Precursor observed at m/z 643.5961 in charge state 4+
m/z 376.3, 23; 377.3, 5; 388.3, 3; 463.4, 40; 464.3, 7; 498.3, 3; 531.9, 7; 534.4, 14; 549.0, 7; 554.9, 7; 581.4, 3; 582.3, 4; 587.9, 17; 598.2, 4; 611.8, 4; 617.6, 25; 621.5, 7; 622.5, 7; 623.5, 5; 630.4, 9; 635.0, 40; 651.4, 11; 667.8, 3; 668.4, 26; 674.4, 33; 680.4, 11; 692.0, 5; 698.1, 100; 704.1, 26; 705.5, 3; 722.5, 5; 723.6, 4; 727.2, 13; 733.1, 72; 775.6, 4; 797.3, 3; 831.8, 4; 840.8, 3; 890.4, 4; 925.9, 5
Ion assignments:
m/z 376.3: y(1)
m/z 463.4: y(2)
m/z 534.4: y(3)
m/z 621.5: y(4)
m/z 722.5: y(5)
m/z 617.6: b(17)^3
m/z 651.4: b(18)^3
m/z 680.4: b(19)^3
m/z 704.1: b(20)^3
m/z 733.1: b(21)^3
m/z 705.5: y(5)-NH3
m/z 587.9: b(16)-H2O^3
m/z 377.3: y(1) isotope
m/z 464.3: y(2) isotope
Likeliest peptide: [TMT6plex]-SHLVHGSSPGVM[Oxidation]GTSVATSASK[TMT6plex]
ID confidence: 0.90
Precursor error: +1.0 ppm | Backbone bonds with an ion: 5 of 21 | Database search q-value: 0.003 | From protein: Nuclear pore complex protein Nup214 (NUP214, P35658) | Protein positions: 1038-1059

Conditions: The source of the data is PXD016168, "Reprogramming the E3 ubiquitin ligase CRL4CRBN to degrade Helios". The analysed material came from Homo sapiens. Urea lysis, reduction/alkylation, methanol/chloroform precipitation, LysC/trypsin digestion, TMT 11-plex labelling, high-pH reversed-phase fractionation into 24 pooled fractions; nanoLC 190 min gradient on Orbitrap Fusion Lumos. The sample: run type: fraction series; strain: Jurkat; material: cells; health: T-cell acute lymphoblastic leukemia cell line; time: 4 hours; tmt channels: vehicle (DMSO) x3, ALV1 1 µM, ALV2 1 µM; fraction: 18. Enzyme used for proteolysis: trypsin. Peptides were fragmented with CID and the spectra were recorded on Orbitrap Fusion Lumos. Fragment masses are of low resolution, good to about 0.5 m/z.